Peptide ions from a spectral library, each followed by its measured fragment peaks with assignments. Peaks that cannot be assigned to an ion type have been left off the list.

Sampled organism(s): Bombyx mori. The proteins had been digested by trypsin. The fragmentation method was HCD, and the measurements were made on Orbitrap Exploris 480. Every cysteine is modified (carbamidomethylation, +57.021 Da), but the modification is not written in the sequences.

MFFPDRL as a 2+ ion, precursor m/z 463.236
104.054 100 Imm-M
120.082 22 Imm-F
250.647 2 y4^2+
251.123 17 a2
279.119 4 b2
288.206 4 y2
386.208 1 y3-NH3
403.231 1 y3
483.262 2 y4-NH3
500.286 14 y4
647.355 11 y5
P(correct): 0.95

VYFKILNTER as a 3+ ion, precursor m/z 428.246
136.077 100 Imm-Y
158.094 4 y1-NH3
175.120 30 y1
235.146 27 a2
245.130 11 b2-H2O
263.141 4 b2
304.163 6 y2
405.212 7 y3
437.266 6 y7^2+
502.230 3 y4-NH3
510.798 4 y8^2+
519.256 18 y4
552.326 5 internal YFKI
632.341 49 y5
651.393 9 b5
728.406 3 y6-NH3
745.426 61 y6
873.520 21 y7
1020.595 4 y8
P(correct): 0.99